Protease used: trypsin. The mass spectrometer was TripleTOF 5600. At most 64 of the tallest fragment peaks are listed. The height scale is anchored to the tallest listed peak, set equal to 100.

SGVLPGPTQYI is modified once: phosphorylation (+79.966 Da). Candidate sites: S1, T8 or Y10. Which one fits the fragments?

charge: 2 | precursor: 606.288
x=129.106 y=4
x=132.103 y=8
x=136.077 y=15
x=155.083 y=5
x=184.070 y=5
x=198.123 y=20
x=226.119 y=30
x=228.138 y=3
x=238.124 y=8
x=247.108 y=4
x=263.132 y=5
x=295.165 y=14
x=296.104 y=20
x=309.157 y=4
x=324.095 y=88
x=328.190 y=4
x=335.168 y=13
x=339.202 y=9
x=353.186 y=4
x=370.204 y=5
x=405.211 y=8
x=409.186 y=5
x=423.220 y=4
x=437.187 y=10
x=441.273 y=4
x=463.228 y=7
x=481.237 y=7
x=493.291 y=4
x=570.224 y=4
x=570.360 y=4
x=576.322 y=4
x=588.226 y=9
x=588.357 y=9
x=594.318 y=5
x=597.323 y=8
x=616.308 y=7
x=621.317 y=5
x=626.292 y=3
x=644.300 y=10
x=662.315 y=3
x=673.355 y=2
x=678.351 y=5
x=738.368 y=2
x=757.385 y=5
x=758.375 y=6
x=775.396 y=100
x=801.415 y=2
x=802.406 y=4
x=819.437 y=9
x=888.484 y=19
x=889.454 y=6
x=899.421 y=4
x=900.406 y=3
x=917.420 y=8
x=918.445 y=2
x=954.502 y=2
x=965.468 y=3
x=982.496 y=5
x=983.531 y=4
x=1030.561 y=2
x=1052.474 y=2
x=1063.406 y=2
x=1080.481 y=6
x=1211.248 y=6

Take b3+ at 324.095, y7+ at 775.396 and y8+ at 888.484: this evidence fits S1 and not T8. The ion evidence from b3+ at 324.095, y7+ at 775.396 and y8+ at 888.484 matches a modified S1 and not a modification on Y10. The site is S1, that is, S[Phospho]GVLPGPTQYI.

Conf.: confident
Identified fragments:
y7+: 775.396
b3+: 324.095
b3-H3PO4+: 226.119
a3+: 296.104
y8+: 888.484
immonium Y: 136.077
y2+: 295.165
b4+: 437.187
int PGPTQY: 644.300
b9-H3PO4+: 819.437
b4-H3PO4+: 339.202
y3-H2O+: 405.211
y1+: 132.103
b9+: 917.420
y7-NH3+: 758.375
b10+: 1080.481
y6+: 678.351
b10-H3PO4+: 982.496
y7-H2O+: 757.385
int PG: 155.083
a4+: 409.186
y5+: 621.317
y3+: 423.220